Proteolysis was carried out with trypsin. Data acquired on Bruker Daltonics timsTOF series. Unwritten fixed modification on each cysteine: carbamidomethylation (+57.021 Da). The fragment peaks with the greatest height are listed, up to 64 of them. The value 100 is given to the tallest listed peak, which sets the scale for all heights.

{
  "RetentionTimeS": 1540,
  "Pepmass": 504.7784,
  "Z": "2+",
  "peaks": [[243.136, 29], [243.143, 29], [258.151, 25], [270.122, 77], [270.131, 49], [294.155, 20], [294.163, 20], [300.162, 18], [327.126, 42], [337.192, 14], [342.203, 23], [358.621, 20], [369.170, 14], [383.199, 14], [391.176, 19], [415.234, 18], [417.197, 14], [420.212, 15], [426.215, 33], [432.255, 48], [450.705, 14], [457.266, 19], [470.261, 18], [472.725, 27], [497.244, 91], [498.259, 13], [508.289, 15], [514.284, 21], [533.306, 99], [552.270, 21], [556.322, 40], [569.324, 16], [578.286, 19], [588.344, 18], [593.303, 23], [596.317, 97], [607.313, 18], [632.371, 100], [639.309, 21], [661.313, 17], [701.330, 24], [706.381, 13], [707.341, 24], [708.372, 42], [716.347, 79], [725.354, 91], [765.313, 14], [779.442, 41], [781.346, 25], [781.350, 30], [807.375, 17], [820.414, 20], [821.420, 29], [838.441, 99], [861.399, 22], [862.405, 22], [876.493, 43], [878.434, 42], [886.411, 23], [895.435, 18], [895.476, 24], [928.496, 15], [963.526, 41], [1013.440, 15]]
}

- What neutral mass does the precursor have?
  Take the m/z, subtract 1.00728, multiply what remains by 2, and you get 1007.542 Da.

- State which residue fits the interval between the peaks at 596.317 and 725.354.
  Peak-to-peak difference 129.037; matches glutamate (E), residue mass 129.043.

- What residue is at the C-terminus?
  Asparagine, symbol N.

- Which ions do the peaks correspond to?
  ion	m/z
y2+	270.122
internal-GVH	294.155
internal-VLE	342.203
y4+	426.215
y5+	497.244
y6+	596.317
y7-H2O+	707.341
y7+	725.354
y8-NH3+	821.420
y8+	838.441
b9+	876.493

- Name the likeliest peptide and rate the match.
  AVLEVAGVHN
P(correct): 99%

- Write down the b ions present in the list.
  b9.

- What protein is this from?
  Small ribosomal subunit protein uS5 (rpsE, P0A7W3, Escherichia coli), residues 113 to 122.